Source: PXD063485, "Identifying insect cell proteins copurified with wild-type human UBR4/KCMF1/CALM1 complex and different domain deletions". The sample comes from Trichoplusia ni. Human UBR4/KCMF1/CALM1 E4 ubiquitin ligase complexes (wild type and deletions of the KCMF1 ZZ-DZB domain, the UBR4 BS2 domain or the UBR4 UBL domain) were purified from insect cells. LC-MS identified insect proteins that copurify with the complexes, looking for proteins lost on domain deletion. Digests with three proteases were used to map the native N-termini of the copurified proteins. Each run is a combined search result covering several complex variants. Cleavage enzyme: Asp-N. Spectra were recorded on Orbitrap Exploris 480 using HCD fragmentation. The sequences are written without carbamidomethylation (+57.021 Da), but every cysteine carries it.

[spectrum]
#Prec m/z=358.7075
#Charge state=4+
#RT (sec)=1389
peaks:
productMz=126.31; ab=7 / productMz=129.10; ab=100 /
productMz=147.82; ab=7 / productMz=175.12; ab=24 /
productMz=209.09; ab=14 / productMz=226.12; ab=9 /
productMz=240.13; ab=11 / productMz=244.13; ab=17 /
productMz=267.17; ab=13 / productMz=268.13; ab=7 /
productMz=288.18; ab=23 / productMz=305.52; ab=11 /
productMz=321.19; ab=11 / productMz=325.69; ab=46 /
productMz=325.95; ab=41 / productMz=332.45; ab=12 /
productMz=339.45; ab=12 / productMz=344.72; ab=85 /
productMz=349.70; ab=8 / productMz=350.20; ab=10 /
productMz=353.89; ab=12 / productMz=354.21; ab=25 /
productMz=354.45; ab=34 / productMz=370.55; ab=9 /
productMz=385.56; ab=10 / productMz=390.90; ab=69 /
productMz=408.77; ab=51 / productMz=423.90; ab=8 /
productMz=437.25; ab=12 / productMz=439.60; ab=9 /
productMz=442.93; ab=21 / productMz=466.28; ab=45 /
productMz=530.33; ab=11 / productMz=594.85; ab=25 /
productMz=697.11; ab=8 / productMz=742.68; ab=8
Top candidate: DKEKDKLLMRR (prob. 0.99)
Monoisotopic mass: 1430.8028 Da
Precursor mass error: -1.3 ppm
Explained intensity: 45%
Bond coverage: 8 of 10
Observed mass: 1430.801 Da
Residues whose order the peaks leave open: L8-R10
Peak labels:
  175.12 y1
  226.12 b2-H2O
  244.13 b2
  288.18 y4++
  344.72 y5++
  353.89 y8+++
  354.21 p-H2O++++
  354.45 p-NH3++++
  408.77 y6++
  439.60 y10+++
  466.28 y7++
  530.33 y8++
  594.85 y9++